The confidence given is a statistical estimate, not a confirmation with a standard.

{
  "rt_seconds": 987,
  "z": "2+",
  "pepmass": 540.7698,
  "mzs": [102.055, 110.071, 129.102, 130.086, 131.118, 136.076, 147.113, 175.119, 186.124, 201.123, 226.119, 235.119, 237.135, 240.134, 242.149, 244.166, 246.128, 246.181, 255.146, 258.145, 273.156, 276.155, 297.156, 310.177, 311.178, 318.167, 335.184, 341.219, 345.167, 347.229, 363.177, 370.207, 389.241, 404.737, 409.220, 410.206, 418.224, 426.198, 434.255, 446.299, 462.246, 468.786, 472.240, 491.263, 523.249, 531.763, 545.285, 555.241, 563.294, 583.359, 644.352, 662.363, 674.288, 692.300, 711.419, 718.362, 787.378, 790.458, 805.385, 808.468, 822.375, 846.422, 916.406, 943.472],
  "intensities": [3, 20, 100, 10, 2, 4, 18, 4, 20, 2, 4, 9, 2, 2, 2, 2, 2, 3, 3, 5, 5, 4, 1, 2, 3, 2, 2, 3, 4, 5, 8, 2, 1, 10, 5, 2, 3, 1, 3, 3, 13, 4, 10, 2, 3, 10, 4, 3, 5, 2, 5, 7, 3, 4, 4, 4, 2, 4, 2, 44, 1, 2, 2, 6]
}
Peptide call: HPQAEEIEK
Confidence in the match: high
Modified residues: none; Molecular formula: C46H73N13O17; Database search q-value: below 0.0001; Stretches of unproven order: A4-E6
Annotated peaks: 147.113: y1 | 276.155: y2 | 389.241: y3 | 718.362: y6 | 846.422: y7 | 943.472: y8 | 472.240: y8++ | 235.119: b2 | 363.177: b3 | 692.300: b6 | 805.385: b7 | 129.102: y1-H2O | 130.086: y1-NH3 | 258.145: y2-H2O | 345.167: b3-H2O | 674.288: b6-H2O | 787.378: b7-H2O | 335.184: a3 | 531.763: precursor-H2O++ | 297.156: PQA internal | 426.198: PQAE internal | 555.241: PQAEE internal | 102.055: immonium E | 110.071: immonium H

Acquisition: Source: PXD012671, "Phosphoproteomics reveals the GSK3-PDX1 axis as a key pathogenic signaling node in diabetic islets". The study's record names Homo sapiens and Mus musculus. Digested with trypsin. Acquisition details: instrument Q Exactive, fragmentation HCD.